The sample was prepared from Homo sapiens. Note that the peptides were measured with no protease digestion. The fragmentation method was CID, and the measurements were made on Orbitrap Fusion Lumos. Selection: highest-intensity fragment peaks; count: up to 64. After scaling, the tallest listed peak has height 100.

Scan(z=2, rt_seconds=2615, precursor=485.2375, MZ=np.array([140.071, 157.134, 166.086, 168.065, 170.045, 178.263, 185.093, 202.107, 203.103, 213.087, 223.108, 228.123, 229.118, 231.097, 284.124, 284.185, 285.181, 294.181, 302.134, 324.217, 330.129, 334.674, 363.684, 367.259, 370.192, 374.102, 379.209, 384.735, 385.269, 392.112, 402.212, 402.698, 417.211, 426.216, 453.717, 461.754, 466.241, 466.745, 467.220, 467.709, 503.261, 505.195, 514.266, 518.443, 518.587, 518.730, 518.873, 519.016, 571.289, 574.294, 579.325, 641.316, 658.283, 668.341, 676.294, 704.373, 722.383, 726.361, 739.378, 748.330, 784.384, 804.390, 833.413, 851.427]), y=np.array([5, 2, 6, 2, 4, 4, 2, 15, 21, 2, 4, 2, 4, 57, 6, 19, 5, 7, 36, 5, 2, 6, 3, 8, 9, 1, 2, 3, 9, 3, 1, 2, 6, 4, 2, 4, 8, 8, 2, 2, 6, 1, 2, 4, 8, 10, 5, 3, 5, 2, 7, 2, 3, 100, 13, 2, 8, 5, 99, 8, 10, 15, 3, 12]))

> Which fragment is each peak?
668.341 [y6]; 739.378 [y7]; 231.097 [b2]; 302.134 [b3]; 203.103 [a2]; 804.390 [b8]; 676.294 [b7]; 370.192 [y7++]; 294.181 [y2]; 166.086 [y1]; 284.124 [b3-H2O]; 503.261 [int. PGGYK]; 334.674 [y6++]; 571.289 [y5]; 658.283 [b7-H2O]; 213.087 [b2-H2O]; 402.698 [b8++]; 514.266 [y4]

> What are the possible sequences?
TEAPGGYKF
Confidence in the match: 0.99
Other candidates: none
Looks chimeric with: DEM(ox)LSRGF/2 at m/z 485.72, with 223.108 [y2]; 379.209 [y3]; 392.112 [b3]; 466.241 [y4]; 505.195 [b4]; 579.325 [y5]; 726.361 [y6]; 748.330 [b6]